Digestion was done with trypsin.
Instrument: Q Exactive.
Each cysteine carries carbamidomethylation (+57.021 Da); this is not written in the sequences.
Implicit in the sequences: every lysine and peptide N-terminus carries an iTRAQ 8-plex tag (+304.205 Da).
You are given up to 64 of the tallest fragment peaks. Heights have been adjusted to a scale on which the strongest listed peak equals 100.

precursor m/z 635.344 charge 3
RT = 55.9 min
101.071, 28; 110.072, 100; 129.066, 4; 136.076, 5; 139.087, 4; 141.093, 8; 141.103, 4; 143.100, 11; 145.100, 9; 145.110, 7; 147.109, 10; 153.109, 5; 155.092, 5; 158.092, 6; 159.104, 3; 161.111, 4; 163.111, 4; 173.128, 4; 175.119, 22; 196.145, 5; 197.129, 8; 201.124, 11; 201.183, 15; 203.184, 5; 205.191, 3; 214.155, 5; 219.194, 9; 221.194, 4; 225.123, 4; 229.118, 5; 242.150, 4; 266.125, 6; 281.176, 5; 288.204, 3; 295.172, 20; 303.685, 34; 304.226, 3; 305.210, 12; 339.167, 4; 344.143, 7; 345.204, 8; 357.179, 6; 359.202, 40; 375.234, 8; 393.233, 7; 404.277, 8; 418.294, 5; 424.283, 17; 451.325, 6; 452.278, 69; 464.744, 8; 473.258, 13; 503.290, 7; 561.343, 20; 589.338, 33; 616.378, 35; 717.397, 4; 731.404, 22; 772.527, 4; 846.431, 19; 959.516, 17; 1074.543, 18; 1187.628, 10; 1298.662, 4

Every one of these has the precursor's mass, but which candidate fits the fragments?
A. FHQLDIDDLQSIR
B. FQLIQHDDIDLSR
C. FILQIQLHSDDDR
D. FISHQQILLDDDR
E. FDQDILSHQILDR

Answer: A (FHQLDIDDLQSIR). Count the b and y ions that match: 16 for A, 3 for B, 2 for C, 2 for D and 2 for E.

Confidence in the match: 0.99
Fragment ions: 101.071 is imm Q; 110.072 is imm H; 158.092 is y1-NH3; 173.128 is int SI-CO; 175.119 is y1; 201.124 is int SI; 214.155 is int QL-CO; 229.118 is int LD; 242.150 is int QL; 266.125 is int HQ; 288.204 is y2; 295.172 is b2²⁺; 305.210 is intact tag; 344.143 is int DID; 357.179 is int QLD; 359.202 is b3²⁺; 375.234 is y3; 424.283 is a1; 452.278 is b1; 464.744 is b5-NH3²⁺; 473.258 is b5²⁺; 503.290 is y4; 561.343 is a2; 589.338 is b2; 616.378 is y5; 717.397 is b3; 731.404 is y6; 846.431 is y7; 959.516 is y8; 1074.543 is y9; 1187.628 is y10; 1298.662 is y11-NH3